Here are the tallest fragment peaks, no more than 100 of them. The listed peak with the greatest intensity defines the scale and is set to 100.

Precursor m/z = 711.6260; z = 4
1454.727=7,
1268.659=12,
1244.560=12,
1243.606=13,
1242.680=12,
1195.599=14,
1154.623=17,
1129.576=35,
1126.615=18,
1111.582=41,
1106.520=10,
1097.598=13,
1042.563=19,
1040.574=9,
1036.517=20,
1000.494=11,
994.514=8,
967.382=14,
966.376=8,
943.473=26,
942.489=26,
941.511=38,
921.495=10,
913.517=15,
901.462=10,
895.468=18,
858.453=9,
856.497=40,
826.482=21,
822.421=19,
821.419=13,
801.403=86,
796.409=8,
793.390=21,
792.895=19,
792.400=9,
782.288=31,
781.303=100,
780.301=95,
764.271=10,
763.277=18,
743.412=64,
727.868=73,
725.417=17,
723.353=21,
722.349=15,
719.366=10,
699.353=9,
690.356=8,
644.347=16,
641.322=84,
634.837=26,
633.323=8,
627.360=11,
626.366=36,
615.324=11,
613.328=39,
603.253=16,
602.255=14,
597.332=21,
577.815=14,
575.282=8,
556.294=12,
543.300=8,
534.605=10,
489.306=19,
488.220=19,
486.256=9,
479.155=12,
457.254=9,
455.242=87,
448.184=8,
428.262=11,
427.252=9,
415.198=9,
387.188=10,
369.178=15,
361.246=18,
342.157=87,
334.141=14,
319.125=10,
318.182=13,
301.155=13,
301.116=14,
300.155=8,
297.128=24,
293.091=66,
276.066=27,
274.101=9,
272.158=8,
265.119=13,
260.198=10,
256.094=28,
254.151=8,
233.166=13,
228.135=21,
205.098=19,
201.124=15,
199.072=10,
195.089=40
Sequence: KWIDTVLGESIFGENGGVDTVHQTLK
Match probability: 99%
Mods: none; Calculated mass: 2842.4501 Da; Precursor mass error: +8.7 ppm; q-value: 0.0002; Order not shown by the fragments: K1-D4, S10-I11, T20-V21, L25-K26
Peak identities:
mz,ion
260.198,y2
300.155,int(LGE)
301.116,int(GEN)
318.182,int(IFG)
334.141,int(FGE)
361.246,y3
387.188,int(LGES)
415.198,int(WID)
448.184,int(FGEN)
489.306,y4
534.605,y15+++
543.300,b4
556.294,b10-H2O++
577.815,y11++
613.328,b11-NH3++
626.366,y5
634.837,y12++
644.347,b5
690.356,y13-H2O++
699.353,y13++
727.868,y14++
743.412,b6
792.400,y15-H2O++
792.895,y15-NH3++
793.390,y15-NH3++ isotope
801.403,y15++
826.482,y7
856.497,b7
901.462,y17++
913.517,b8
941.511,y8
943.473,b18-NH3++
1000.494,b19-H2O++
1040.574,y9
1042.563,b9
1097.598,y10
1111.582,b10-H2O
1154.623,y11
1242.680,b11
1268.659,y12
1454.727,y14

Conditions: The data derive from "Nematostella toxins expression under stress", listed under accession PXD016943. The biological material was derived from Nematostella vectensis. Three female polyps per tube frozen in liquid nitrogen, lysed in 8 M urea/400 mM ammonium bicarbonate, centrifuged, BCA assay; 10 µg protein analysed by LC-MS/MS on Q Exactive Plus, label-free quantification, technical triplicates. Sample conditions: material: whole polyps (3 females pooled); strain: North Carolina population; treatment: control (20 °C, normal conditions). The digesting enzyme was trypsin. Fragmentation: HCD.